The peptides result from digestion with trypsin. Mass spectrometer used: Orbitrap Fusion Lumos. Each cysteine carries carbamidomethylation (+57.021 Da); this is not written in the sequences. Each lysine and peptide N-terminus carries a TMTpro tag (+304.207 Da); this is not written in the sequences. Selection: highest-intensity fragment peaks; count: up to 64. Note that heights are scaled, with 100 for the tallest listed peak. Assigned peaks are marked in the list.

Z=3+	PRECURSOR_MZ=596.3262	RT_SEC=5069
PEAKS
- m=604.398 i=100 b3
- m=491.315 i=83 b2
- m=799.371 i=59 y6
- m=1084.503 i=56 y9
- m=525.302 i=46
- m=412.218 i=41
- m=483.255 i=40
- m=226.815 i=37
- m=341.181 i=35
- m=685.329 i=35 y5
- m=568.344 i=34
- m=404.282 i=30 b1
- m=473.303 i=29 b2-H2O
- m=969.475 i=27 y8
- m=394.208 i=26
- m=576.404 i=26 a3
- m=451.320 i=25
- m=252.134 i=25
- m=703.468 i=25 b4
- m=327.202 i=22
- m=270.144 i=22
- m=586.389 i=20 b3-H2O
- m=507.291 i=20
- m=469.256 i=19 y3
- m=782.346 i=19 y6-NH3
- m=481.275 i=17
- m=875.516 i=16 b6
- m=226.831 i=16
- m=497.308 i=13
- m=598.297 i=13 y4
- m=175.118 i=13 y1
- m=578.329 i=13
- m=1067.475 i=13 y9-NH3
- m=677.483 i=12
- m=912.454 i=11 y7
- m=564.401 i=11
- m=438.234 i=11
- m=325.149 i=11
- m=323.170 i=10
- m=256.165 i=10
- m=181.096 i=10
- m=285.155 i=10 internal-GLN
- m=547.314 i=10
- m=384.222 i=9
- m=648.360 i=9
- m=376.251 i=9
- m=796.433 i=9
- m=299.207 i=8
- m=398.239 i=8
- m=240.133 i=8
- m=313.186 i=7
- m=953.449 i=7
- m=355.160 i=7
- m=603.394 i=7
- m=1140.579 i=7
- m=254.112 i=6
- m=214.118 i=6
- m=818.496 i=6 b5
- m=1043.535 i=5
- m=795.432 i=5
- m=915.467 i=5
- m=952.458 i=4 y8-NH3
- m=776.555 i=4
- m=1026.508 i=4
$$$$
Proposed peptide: VSLVN(deam)GLNSEFFR (confidence 0.99)
Modifications: deamidation on N5 | Molecular formula: C75[13C]7H128N18[15N]2O24 | Theoretical neutral mass: 1785.9586 Da | Share of listed intensity explained: 49% | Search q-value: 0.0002 | Protein match: Porin (Bd0574, Q6MQA4) | Location: 226-238 | Protein's organism: Bdellovibrio bacteriovorus | Order not fixed by the main ion series: none